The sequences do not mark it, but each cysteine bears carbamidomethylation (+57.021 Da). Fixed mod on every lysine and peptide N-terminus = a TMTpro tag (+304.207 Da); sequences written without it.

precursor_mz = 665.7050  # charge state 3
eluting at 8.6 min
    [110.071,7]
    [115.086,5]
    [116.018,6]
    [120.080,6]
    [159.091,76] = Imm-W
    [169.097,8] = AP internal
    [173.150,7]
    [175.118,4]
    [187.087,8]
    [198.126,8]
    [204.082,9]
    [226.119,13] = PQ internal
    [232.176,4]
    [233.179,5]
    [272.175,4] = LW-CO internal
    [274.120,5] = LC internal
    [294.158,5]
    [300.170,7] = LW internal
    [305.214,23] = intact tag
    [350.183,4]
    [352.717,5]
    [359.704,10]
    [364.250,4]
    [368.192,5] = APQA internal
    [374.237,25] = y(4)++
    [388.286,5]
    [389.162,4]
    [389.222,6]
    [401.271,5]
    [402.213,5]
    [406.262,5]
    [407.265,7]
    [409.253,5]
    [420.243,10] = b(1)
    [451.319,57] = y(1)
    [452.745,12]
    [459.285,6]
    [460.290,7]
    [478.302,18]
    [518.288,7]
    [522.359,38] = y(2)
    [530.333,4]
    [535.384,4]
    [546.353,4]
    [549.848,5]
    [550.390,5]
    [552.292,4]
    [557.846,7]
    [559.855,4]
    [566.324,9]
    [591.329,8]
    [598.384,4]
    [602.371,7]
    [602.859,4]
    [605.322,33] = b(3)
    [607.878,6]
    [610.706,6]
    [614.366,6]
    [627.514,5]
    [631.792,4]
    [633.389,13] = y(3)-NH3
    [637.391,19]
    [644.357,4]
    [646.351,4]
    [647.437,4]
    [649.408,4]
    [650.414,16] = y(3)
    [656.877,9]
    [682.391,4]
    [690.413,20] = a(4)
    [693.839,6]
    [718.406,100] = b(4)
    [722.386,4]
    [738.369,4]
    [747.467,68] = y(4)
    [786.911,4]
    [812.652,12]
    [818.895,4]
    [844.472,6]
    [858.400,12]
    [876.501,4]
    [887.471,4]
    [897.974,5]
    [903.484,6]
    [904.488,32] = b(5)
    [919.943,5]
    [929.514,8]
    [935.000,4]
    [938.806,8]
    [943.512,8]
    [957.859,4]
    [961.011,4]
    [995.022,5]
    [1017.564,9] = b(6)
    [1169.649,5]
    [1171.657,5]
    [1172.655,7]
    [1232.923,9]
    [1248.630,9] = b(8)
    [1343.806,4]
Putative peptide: DGQLWLCAPQAK
Confidence: 0.99
PTMs: only the fixed ones
Chemical formula: C77[13C]14H145N19[15N]4O24S
Intensity explained: 54%
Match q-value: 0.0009

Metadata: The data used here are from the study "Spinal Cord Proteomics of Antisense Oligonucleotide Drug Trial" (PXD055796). The sample is from Homo sapiens. Sample details: run type: fraction series; material: spinal cord tissue; extract: high-pH reversed-phase peptide fraction; fraction: 05. The digesting enzyme was trypsin. Fragmentation by HCD; spectra measured on Orbitrap Astral.